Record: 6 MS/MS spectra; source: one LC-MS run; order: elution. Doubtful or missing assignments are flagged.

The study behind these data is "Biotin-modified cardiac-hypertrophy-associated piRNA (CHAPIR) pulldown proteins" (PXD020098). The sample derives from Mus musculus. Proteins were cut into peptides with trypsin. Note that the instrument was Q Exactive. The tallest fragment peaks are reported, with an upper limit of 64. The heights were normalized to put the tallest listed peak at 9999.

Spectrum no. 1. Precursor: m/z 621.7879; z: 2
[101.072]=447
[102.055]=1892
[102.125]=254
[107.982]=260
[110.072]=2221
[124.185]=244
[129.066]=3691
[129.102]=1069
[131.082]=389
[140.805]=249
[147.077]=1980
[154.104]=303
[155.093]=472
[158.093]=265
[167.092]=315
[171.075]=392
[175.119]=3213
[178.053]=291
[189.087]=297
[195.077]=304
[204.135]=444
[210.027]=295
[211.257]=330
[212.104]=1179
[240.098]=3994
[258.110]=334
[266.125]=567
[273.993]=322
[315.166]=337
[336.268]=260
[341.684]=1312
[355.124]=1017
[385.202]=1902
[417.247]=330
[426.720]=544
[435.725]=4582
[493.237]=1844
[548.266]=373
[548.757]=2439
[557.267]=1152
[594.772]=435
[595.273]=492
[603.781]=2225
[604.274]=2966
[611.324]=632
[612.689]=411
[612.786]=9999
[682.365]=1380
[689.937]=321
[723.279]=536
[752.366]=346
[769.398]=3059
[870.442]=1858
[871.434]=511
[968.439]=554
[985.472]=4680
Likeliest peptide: EQDTSAH(cam)LER
Probability: 0.70
Peak labels:
| m/z | ion |
|---|---|
| 612.786 | precursor-H2O++ |
| 985.472 | y8 |
| 435.725 | y7++ |
| 240.098 | b2-H2O |
| 175.119 | y1 |
| 769.398 | y6 |
| 548.757 | y9-NH3++ |
| 110.072 | immonium H |
| 385.202 | y6++ |
| 102.055 | a1 |
| 870.442 | y7 |
| 493.237 | y8++ |
| 682.365 | y5 |
| 341.684 | y5++ |
| 557.267 | y9++ |
| 355.124 | b3-H2O |
| 611.324 | y4 |
| 266.125 | int AH(cam) |
| 968.439 | y8-NH3 |
| 426.720 | y7-H2O++ |
| 101.072 | immonium Q |
| 171.075 | int TS-H2O |
| 548.266 | y9-H2O++ |
| 752.366 | y6-NH3 |
| 258.110 | b2 |
| 417.247 | y3 |
| 189.087 | int TS |
| 158.093 | y1-NH3 |

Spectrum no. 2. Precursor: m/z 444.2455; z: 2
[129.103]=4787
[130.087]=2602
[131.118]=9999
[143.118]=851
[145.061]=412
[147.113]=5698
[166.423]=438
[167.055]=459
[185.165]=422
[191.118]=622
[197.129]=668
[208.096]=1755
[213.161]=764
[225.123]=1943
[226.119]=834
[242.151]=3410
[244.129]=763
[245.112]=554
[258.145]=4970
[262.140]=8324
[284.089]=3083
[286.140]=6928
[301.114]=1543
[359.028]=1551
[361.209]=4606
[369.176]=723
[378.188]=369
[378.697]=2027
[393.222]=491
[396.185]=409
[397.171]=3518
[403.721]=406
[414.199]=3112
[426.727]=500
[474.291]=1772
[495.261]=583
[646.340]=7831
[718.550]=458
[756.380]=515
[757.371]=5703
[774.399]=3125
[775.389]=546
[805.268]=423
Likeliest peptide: LQD(cam)LVDK
Probability: 0.90
Modified residues: carbamidomethylation on D3
Peak labels:
| m/z | ion |
|---|---|
| 262.140 | y2 |
| 646.340 | y5 |
| 286.140 | int D(cam)L |
| 757.371 | y6-NH3 |
| 147.113 | y1 |
| 258.145 | int D(cam)L-CO |
| 129.103 | y1-H2O |
| 361.209 | y3 |
| 397.171 | b3-NH3 |
| 242.151 | b2 |
| 774.399 | y6 |
| 414.199 | b3 |
| 130.087 | y1-NH3 |
| 378.697 | y6-H2O++ |
| 225.123 | b2-NH3 |
| 474.291 | y4 |
| 301.114 | int QD(cam) |
| 213.161 | int LV |
| 244.129 | y2-H2O |
| 245.112 | y2-NH3 |
| 185.165 | int LV-CO |
| 396.185 | b3-H2O |

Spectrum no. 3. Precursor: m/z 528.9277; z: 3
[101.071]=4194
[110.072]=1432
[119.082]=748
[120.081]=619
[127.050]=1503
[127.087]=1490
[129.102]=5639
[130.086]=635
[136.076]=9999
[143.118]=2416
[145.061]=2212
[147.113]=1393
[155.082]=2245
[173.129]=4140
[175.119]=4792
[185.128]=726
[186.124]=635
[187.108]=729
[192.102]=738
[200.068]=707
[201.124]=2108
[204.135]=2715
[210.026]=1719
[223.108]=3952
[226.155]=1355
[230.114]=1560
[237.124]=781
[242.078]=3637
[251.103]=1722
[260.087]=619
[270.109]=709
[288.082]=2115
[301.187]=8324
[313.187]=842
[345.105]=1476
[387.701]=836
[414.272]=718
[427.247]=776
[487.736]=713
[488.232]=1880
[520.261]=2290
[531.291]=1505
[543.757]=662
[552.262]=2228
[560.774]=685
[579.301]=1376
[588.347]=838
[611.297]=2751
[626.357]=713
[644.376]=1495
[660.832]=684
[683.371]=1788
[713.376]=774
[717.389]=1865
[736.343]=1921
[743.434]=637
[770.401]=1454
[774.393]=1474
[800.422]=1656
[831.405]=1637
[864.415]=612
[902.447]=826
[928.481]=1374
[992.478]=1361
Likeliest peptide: LSYTQQM(ox)ED(cam)LKR
Probability: 0.60
Close rivals: LSYTQQM(ox)EDLK(cam)R, 0.15
Peak labels (first sequence):
| m/z | ion |
|---|---|
| 136.076 | immonium Y |
| 175.119 | y1 |
| 101.071 | immonium Q |
| 173.129 | a2 |
| 611.297 | y9++ |
| 552.262 | y8-NH3++ |
| 201.124 | b2 |
| 736.343 | y11++ |
| 488.232 | y7-NH3++ |
| 717.389 | y5 |
| 800.422 | y6-CH4SO |
| 579.301 | y9-CH4SO++ |
| 928.481 | y7-CH4SO |
| 992.478 | y7 |
| 588.347 | y4 |
| 487.736 | y7-H2O++ |
| 560.774 | y8++ |
| 864.415 | y6 |

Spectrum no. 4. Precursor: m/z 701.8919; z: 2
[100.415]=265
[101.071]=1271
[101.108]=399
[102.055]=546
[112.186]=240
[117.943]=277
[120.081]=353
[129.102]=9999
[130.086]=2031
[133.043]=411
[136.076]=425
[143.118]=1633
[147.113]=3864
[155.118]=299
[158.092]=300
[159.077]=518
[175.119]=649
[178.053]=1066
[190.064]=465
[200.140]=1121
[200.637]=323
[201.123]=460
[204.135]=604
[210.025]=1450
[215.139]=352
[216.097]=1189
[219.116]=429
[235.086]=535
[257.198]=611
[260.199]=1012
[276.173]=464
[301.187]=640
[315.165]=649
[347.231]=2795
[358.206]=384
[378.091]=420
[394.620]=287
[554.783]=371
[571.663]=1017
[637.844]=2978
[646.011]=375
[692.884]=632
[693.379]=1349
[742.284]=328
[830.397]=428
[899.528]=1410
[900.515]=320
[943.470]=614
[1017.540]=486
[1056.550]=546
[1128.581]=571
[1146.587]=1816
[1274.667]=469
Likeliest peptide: KKEE(cam)EELISLK
Probability: 0.25
Close rivals: KKEEE(cam)ELISLK, 0.25; KKEEEE(cam)LISLK, 0.25
Peak labels (first sequence):
| m/z | ion |
|---|---|
| 129.102 | y1-H2O |
| 147.113 | y1 |
| 637.844 | y10++ |
| 347.231 | y3 |
| 130.086 | y1-NH3 |
| 1146.587 | y9 |
| 693.379 | precursor-NH3++ |
| 260.199 | y2 |
| 692.884 | precursor-H2O++ |
| 943.470 | b7 |
| 257.198 | b2 |
| 1128.581 | y9-H2O |
| 102.055 | immonium E |
| 1056.550 | b8 |
| 1017.540 | y8 |
| 1274.667 | y10 |
| 830.397 | b6 |
| 101.108 | a1 |

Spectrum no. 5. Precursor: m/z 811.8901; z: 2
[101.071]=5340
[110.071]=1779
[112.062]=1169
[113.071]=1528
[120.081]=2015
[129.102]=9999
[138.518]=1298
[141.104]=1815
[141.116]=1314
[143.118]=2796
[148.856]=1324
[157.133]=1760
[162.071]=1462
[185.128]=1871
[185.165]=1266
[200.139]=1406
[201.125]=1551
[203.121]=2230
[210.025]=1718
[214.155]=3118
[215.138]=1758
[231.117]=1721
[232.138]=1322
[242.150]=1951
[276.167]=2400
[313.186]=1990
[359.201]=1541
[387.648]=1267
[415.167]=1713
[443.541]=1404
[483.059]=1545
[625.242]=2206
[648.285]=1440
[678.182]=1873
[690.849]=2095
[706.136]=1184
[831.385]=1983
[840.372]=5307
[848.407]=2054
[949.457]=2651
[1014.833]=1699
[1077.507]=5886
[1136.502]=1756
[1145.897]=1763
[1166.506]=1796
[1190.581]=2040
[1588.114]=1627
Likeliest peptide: MVDSLQTSLD(cam)AETR
Probability: 0.40
Close rivals: MVDSLQTSLDAE(cam)TR, 0.30
Peak labels (first sequence):
| m/z | ion |
|---|---|
| 1077.507 | y9 |
| 101.071 | immonium Q |
| 949.457 | y8 |
| 276.167 | y2 |
| 203.121 | a2 |
| 848.407 | y7 |
| 1190.581 | y10 |
| 831.385 | y7-NH3 |
| 231.117 | b2 |
| 415.167 | b4-H2O |
| 648.285 | y5 |

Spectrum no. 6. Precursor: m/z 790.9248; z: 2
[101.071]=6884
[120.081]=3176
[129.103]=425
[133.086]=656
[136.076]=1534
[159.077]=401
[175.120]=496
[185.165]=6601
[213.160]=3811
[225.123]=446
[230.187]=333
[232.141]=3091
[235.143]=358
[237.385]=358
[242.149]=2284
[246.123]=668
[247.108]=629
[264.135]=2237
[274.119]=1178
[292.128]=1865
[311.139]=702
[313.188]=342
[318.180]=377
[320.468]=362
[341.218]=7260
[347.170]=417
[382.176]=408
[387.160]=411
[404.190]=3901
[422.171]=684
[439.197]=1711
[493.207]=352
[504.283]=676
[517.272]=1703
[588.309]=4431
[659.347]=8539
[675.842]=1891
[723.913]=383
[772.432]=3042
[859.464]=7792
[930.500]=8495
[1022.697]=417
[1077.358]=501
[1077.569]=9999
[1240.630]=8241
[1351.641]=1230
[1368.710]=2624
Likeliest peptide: VIQYFASIAAIGD(cam)R
Probability: 0.70
Peak labels:
| m/z | ion |
|---|---|
| 1077.569 | y10 |
| 659.347 | y6 |
| 930.500 | y9 |
| 1240.630 | y11 |
| 859.464 | y8 |
| 341.218 | b3 |
| 101.071 | immonium Q |
| 185.165 | a2 |
| 588.309 | y5 |
| 404.190 | y3 |
| 213.160 | b2 |
| 120.081 | immonium F |
| 772.432 | y7 |
| 242.149 | int IQ |
| 264.135 | int QY-CO |
| 675.842 | y12-H2O++ |
| 292.128 | int QY |
| 439.197 | int QYF |
| 517.272 | y4 |
| 136.076 | immonium Y |
| 311.139 | int YF |
| 504.283 | b4 |
| 175.120 | y1 |
| 347.170 | y2 |
| 387.160 | y3-NH3 |
| 382.176 | int YFA |
| 159.077 | int AS |
| 313.188 | int AAIG |